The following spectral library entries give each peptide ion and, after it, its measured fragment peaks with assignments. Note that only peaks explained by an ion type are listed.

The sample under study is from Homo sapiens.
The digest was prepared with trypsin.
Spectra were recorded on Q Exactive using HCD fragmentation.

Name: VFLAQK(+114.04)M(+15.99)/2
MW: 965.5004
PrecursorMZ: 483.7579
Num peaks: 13
101.072 10 Imm-Q
120.081 100 Imm-F
166.054 11 y1
219.150 99 a2
247.145 52 b2
344.193 8 y2-64
408.192 46 y2
442.242 18 internal-AQK(+114.04)
518.240 10 y3-18
519.224 11 y3-17
555.326 11 internal-LAQK(+114.04)
607.287 15 y4
720.373 12 y5
Posterior probability: 99%

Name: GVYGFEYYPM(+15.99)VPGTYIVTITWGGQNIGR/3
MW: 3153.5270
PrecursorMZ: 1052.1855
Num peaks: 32
120.081 18 Imm-F
129.103 8 a2
136.076 49 Imm-Y
155.082 6 internal-PG
159.092 15 Imm-W
175.119 14 y1
187.145 10 internal-TI-28
201.124 6 internal-VT
215.140 7 internal-TI
232.141 33 y2
238.119 21 internal-PGT-18
245.096 24 internal-PM(+15.99)
256.130 11 internal-PGT
344.165 24 internal-PM(+15.99)V
345.226 8 y3
401.184 7 internal-M(+15.99)VPG
419.194 12 internal-PGTY
459.268 14 y4
497.206 8 internal-YGFE
532.278 13 internal-PGTYI
631.347 11 internal-PGTYIV
644.350 31 y6
653.294 8 b6
701.372 100 y7
816.359 10 b7
887.452 55 y8
979.420 13 b8
988.499 67 y9
1101.585 15 y10
1202.633 22 y11
1301.701 11 y12
1322.580 10 b11
Posterior probability: 95%